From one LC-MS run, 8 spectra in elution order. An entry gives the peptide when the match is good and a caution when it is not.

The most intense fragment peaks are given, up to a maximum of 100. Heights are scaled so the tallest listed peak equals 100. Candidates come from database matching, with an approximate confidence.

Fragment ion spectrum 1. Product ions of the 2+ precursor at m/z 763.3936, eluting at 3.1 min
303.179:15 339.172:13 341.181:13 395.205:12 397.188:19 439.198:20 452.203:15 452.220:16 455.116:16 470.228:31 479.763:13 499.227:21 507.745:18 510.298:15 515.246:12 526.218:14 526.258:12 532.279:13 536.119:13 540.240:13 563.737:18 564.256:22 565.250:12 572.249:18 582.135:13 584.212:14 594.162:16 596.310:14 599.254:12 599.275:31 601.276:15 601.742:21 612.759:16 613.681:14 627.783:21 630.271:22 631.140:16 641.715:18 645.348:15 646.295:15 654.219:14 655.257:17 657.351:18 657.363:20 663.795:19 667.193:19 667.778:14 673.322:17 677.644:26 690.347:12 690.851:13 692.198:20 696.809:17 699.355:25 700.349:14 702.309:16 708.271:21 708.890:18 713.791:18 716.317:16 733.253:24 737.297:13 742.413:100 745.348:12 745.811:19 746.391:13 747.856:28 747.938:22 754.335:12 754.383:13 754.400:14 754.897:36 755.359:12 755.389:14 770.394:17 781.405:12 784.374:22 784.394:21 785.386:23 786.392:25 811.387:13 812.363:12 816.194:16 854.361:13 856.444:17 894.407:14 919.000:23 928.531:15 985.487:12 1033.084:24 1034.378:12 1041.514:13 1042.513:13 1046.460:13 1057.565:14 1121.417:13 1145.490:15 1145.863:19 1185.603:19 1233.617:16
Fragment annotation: 341.181 b_3 | 452.220 b_4-H2O | 470.228 b_4 | 515.246 y_4-NH3 | 532.279 y_4 | 599.275 b_5 | 645.348 y_5 | 657.351 y_11^2+ | 690.347 b_12^2+ | 690.851 b_12^2+ isotope | 699.355 y_12-NH3^2+ | 742.413 y_6 | 754.383 precursor-H2O^2+ | 754.897 precursor-NH3^2+ | 784.374 b_7 | 1185.603 y_10 | 1233.617 b_11-NH3
Suggested sequence: [-18.0106]-ETKEEGKPLQQEK
How sure: uncertain, 50%
Measured neutral mass: 1524.773 Da

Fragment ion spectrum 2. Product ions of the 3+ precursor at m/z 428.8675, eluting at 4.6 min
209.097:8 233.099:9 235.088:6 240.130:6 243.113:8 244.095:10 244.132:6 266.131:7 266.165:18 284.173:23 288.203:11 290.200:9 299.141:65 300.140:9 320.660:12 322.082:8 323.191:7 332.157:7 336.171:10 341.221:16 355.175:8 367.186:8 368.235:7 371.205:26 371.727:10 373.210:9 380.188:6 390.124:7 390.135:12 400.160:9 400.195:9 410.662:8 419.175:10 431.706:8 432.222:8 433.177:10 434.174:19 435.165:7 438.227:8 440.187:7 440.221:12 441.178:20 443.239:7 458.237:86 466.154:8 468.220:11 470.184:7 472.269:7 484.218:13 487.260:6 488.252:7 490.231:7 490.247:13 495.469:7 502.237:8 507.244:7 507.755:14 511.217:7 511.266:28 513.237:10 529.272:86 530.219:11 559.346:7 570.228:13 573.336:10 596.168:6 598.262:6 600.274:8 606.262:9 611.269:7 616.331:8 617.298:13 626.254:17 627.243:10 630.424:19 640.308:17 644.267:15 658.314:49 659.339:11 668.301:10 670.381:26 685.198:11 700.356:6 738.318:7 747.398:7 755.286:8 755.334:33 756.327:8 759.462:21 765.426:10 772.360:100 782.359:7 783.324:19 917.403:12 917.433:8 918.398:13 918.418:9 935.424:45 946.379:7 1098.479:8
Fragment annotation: 244.095 int. NE | 284.173 y_2 | 320.660 y_6-H2O^2+ | 332.157 b_3-H2O | 371.205 y_3 | 440.221 y_4-H2O | 441.178 int. YYN | 458.237 y_4 | 468.220 y_8^2+ | 511.266 y_5-H2O | 513.237 b_4 | 529.272 y_5 | 640.308 y_6-H2O | 658.314 y_6 | 738.318 b_6-H2O | 755.334 y_7-NH3 | 756.327 b_6 | 772.360 y_7 | 917.403 y_8-H2O | 918.398 y_8-NH3 | 935.424 y_8 | 1098.479 y_9
Suggested sequence: SVYYNEASSHK
How sure: secure, 99%
Chemical formula: C56H81N15O20
Mass error: +1.9 ppm
Measured neutral mass: 1283.581 Da

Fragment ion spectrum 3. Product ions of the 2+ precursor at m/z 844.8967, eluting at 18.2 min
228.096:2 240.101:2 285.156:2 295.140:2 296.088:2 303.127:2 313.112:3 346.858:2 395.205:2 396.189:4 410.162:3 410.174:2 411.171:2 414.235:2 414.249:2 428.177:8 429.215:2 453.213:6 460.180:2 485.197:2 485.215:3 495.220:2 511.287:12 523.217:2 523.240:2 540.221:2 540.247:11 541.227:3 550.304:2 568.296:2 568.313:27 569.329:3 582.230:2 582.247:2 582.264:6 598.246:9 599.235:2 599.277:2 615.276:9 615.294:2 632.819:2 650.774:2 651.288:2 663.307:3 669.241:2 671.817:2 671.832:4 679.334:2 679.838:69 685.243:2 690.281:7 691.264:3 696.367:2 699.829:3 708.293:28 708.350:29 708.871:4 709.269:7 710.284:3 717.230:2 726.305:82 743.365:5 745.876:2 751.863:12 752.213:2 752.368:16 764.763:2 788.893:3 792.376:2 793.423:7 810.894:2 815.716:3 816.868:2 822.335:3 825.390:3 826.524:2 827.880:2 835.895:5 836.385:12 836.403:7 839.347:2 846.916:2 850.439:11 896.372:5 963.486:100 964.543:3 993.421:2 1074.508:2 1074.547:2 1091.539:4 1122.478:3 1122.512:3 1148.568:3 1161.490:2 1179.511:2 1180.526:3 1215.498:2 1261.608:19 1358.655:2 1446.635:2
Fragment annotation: 313.112 b_4-H2O | 396.189 int. PP[+15.9949]GQ | 410.162 b_5-H2O | 414.235 y_4 | 428.177 b_5 | 511.287 y_5 | 523.217 b_6-H2O | 541.227 b_6 | 568.313 y_6 | 598.246 b_7 | 679.334 y_7-NH3 | 679.838 y_14^2+ | 696.367 y_7 | 699.829 y_15-NH3^2+ | 708.293 b_8-H2O | 708.350 y_15^2+ | 709.269 b_8-NH3 | 726.305 b_8 | 751.863 y_16^2+ | 752.368 y_16^2+ isotope | 793.423 y_8 | 835.895 precursor-H2O^2+ | 836.385 precursor-NH3^2+ | 836.403 precursor-H2O^2+ isotope | 839.347 b_9 | 850.439 y_9 | 896.372 b_10 | 963.486 y_10 | 993.421 b_11 | 1074.508 y_11-NH3 | 1091.539 y_11 | 1148.568 y_12 | 1161.490 b_13-NH3 | 1261.608 y_13 | 1358.655 y_14
Suggested sequence: GESGPP[+15.9949]GQP[+15.9949]GPQGPP[+15.9949]GPK
How sure: favoured, 70%
Measured neutral mass: 1687.779 Da

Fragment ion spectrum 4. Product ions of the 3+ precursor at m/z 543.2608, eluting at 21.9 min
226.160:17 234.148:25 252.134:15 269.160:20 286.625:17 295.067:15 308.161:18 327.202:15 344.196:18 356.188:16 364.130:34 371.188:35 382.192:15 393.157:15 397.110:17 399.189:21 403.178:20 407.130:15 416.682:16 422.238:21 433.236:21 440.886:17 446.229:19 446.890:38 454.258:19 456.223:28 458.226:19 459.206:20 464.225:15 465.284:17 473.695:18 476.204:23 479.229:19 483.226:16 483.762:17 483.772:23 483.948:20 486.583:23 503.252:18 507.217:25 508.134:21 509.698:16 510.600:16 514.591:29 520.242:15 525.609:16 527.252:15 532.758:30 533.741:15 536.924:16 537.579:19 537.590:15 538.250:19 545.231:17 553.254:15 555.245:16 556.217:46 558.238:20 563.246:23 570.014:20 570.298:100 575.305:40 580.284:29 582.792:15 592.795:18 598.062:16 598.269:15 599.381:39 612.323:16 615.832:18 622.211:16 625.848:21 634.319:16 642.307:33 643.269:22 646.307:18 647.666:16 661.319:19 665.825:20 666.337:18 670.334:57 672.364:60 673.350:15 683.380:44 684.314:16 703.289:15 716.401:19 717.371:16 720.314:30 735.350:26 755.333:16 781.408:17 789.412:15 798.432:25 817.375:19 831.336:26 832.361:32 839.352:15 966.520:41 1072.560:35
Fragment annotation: 234.148 y_2 | 344.196 y_3-H2O | 433.236 y_4 | 446.890 y_11^3+ | 537.579 precursor-NH3^3+ | 556.217 b_5 | 570.298 y_5 | 592.795 y_10-NH3^2+ | 598.269 b_10^2+ | 661.319 y_11-NH3^2+ | 683.380 y_6 | 703.289 b_6 | 735.350 y_12^2+ | 831.336 b_7 | 1072.560 y_9
Suggested sequence: SAMHEFQNLHAQSK
How sure: secure, 99%
Chemical formula: C69H106N22O22S
Mass error: +2.0 ppm
Measured neutral mass: 1626.761 Da

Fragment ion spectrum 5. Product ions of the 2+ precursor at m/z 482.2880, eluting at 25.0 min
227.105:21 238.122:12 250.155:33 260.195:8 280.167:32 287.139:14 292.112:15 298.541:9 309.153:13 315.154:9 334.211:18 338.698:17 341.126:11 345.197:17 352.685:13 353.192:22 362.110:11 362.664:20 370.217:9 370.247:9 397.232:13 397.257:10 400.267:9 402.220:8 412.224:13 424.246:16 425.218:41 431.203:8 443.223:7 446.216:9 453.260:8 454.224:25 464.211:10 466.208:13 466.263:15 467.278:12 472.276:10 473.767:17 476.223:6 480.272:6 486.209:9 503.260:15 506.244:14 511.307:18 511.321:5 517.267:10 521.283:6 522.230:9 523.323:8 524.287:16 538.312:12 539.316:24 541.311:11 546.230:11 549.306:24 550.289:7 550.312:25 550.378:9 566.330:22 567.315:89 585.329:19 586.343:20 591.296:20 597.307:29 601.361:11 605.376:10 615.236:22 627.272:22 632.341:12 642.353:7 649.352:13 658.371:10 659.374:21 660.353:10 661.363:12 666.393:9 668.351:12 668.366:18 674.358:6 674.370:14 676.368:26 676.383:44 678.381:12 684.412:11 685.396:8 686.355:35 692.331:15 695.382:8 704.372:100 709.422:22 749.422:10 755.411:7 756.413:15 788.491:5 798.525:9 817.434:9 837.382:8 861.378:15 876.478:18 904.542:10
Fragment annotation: 260.195 y_2 | 280.167 b_3-H2O | 352.685 b_7^2+ | 397.257 y_3 | 466.263 b_5-H2O | 473.767 precursor-NH3^2+ | 539.316 a_6 | 549.306 b_6-H2O | 550.289 y_5-NH3 | 567.315 b_6 | 666.393 y_6 | 686.355 b_7-H2O | 704.372 b_7
Suggested sequence: IPSVST[-18.0106]HIK
How sure: uncertain, 45%
Also possible: IPSVS[-18.0106]THIK [outside chance, 30%]
The fragments leave the site open.
Measured neutral mass: 962.561 Da

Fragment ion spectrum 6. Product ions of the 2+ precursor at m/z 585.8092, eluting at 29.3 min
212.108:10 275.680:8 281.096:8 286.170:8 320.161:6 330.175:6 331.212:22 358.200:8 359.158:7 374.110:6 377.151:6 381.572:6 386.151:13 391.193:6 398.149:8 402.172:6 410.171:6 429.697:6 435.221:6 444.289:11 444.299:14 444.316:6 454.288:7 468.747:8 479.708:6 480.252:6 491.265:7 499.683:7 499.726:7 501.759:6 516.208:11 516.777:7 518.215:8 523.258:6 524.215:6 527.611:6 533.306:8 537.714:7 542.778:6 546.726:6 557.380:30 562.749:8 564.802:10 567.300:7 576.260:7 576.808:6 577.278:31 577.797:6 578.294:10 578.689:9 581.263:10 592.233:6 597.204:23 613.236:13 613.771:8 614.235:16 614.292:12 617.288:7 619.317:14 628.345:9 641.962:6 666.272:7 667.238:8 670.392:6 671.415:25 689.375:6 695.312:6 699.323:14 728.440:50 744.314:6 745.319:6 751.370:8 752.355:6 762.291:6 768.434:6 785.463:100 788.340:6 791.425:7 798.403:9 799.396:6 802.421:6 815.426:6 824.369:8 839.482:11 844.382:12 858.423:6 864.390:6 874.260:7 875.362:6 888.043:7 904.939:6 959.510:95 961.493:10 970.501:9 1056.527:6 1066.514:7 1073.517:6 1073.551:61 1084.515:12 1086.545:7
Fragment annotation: 331.212 y_3 | 386.151 b_3 | 444.289 y_4 | 480.252 y_9^2+ | 557.380 y_5 | 576.808 precursor-H2O^2+ | 597.204 b_6-NH3 | 614.235 b_6 | 671.415 y_6 | 728.440 y_7 | 768.434 y_8-NH3 | 785.463 y_8 | 959.510 y_9 | 1056.527 y_10-NH3 | 1073.551 y_10
Suggested sequence: PNC[+71.0371]GGNLLGVR
How sure: secure, 99%
Chemical formula: C48H83N17O15S
Mass error: +5.4 ppm
Measured neutral mass: 1169.604 Da

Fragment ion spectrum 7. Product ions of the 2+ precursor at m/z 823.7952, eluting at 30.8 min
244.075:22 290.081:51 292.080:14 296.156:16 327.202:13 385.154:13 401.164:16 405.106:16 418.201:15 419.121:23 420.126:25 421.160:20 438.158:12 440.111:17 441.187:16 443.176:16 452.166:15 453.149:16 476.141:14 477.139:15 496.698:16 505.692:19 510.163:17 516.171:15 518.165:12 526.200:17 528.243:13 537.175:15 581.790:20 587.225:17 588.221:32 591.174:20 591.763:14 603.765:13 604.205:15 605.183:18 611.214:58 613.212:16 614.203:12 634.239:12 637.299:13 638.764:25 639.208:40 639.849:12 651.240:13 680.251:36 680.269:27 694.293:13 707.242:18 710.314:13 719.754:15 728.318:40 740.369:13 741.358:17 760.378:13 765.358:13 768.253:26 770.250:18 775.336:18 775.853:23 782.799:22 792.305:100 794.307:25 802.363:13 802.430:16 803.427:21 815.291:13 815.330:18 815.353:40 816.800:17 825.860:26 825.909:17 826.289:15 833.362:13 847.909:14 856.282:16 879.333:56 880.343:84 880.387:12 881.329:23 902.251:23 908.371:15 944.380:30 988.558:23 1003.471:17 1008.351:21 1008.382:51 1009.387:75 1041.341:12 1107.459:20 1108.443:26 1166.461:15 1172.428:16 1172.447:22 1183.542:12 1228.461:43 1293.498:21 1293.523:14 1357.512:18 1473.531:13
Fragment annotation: 290.081 b_2 | 419.121 b_3 | 441.187 y_3 | 476.141 b_4 | 588.221 y_4 | 611.214 a_5 | 639.208 b_5 | 768.253 b_6 | 792.305 y_6 | 815.291 precursor-NH3^2+ | 879.333 y_7 | 944.380 y_8-CH4SO | 1008.382 y_8 | 1041.341 b_9-H2O | 1228.461 y_10 | 1357.512 y_11
Suggested sequence: C[+71.0371]DEGYESGFM[+15.9949]MM[+31.9898]K
How sure: uncertain, 40%
Also possible: C[+71.0371]DEGYESGFM[+15.9949]M[+31.9898]MK [uncertain, 40%]; C[+71.0371]DEGYESGFMM[+31.9898]M[+15.9949]K [outside chance, 10%]
The fragments leave the site open.
Measured neutral mass: 1645.576 Da

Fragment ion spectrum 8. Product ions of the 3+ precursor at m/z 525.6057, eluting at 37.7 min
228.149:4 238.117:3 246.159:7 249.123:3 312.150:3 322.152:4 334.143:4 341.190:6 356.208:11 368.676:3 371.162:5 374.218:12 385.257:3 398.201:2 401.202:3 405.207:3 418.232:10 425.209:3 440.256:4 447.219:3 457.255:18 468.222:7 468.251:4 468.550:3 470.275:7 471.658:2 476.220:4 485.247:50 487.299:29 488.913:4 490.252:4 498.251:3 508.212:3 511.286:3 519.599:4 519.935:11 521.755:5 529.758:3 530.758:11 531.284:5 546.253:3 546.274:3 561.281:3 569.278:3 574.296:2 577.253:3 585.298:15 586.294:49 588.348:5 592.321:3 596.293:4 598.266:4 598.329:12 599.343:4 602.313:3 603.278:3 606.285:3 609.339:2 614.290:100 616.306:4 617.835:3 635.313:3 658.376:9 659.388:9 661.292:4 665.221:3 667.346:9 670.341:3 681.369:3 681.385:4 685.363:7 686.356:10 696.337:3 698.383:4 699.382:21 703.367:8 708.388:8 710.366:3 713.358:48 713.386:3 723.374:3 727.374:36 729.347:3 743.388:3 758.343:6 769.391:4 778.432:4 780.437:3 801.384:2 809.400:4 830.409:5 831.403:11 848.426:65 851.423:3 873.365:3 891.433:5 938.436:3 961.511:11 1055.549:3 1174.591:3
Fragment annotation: 228.149 b_2 | 246.159 y_2 | 356.208 b_3 | 374.218 y_3 | 457.255 a_4 | 468.222 b_4-NH3 | 470.275 y_4-NH3 | 485.247 b_4 | 487.299 y_4 | 519.599 precursor-H2O^3+ | 586.294 a_5 | 598.329 y_5 | 614.290 b_5 | 667.346 y_6-H2O | 685.363 y_6 | 699.382 a_6 | 727.374 b_6 | 830.409 y_7-H2O | 831.403 y_7-NH3 | 848.426 y_7 | 961.511 y_8
Suggested sequence: ARQEELYSE[-18.0106]LQAR
How sure: uncertain, 50%
Also possible: ARQEELYS[-18.0106]ELQAR [outside chance, 35%]
The fragments leave the site open.
Measured neutral mass: 1573.795 Da

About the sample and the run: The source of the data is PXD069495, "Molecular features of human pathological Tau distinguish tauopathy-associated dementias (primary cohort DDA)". Organism of origin: Homo sapiens. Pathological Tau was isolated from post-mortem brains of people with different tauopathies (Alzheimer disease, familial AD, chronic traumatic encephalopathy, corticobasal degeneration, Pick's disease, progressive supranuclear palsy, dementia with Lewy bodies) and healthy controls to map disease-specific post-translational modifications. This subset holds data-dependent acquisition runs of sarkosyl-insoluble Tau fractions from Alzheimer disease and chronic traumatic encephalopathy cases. Peptides were produced with trypsin as the protease. What were the spectra measured on? timsTOF Pro.